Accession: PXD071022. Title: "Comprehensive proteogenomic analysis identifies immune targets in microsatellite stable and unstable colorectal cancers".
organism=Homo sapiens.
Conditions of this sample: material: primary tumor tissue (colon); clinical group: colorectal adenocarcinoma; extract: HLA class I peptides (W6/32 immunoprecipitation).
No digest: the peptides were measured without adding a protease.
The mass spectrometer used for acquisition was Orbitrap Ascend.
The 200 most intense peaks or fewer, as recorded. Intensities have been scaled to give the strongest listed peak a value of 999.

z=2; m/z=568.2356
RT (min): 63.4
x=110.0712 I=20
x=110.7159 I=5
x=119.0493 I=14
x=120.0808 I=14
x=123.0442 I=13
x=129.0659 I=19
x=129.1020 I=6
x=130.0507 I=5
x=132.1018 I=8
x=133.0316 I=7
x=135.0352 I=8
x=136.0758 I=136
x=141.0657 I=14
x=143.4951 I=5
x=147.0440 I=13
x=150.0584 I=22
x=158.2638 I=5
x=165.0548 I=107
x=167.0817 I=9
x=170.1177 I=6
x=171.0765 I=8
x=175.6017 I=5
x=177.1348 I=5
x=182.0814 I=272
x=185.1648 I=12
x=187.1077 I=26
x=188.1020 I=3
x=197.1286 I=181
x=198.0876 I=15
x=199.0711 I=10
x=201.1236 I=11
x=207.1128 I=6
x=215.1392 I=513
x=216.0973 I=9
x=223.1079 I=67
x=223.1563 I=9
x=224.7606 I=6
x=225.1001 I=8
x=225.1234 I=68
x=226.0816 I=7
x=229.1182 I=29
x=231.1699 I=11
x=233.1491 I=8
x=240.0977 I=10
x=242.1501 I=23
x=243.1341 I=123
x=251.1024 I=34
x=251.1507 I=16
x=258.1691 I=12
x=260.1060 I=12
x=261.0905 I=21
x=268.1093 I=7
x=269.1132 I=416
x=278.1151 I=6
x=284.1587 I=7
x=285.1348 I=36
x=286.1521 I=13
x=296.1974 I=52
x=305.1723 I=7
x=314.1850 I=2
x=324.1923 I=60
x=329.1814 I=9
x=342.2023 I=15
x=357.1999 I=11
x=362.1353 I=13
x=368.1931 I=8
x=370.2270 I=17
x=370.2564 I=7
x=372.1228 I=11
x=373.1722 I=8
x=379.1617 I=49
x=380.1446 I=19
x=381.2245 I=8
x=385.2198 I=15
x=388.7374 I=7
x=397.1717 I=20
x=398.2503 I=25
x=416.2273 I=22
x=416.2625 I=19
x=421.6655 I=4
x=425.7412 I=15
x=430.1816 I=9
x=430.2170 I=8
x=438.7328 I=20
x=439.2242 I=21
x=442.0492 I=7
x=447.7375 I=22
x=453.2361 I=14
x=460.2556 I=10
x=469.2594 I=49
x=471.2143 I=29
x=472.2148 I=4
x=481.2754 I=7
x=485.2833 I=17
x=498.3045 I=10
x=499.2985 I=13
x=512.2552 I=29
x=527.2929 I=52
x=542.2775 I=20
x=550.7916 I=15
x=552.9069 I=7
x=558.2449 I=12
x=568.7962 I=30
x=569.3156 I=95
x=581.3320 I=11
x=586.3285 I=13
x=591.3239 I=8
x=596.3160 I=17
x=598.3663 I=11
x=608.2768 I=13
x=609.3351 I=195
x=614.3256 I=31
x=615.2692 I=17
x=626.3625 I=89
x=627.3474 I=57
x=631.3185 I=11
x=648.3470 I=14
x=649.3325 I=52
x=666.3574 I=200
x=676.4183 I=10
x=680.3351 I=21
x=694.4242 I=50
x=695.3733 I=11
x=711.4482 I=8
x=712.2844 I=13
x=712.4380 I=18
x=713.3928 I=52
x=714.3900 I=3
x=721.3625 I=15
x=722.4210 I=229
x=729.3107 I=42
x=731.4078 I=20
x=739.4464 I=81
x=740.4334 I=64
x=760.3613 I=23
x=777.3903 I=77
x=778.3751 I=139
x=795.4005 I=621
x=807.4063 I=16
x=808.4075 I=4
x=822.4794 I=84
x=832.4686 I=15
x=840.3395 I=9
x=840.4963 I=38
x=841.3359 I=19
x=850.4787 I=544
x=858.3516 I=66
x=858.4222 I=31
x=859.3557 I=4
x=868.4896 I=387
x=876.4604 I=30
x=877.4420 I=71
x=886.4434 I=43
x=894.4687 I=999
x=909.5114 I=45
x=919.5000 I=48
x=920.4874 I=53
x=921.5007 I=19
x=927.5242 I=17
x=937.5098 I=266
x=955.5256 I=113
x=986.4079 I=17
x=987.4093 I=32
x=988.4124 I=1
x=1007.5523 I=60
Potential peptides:
* FHWSGNEQM: 0.90
PTMs: none
Monoisotopic mass: 1134.4553 Da
Share of listed intensity explained: 4%
Organism: Homo sapiens
Precursor neutral mass: 1134.457 Da
Order not fixed by the main ion series: F1-H2
Annotation:
ion	m/z
y1	150.0584
y2	278.1151
b2	285.1348
b3	471.2143
b4	558.2449
b5	615.2692
b6	729.3107
b7	858.3516
b8	986.4079
y2-H2O	260.1060
y2-NH3	261.0905
b6-NH3	712.2844
b7-H2O	840.3395
immonium H	110.0712
immonium F	120.0808
b3 isotope	472.2148
b7 isotope	859.3557
Probably mixed in: ELVERLQSY, 2+, precursor 568.80. Ions: y1 182.0814, b2 243.1341, y2 269.1132, b3 342.2023, y3 397.1717, b5 627.3474, y5 666.3574, b6 740.4334, y6 795.4005, b7 868.4896, y7 894.4687, b8 955.5256, y8 1007.5523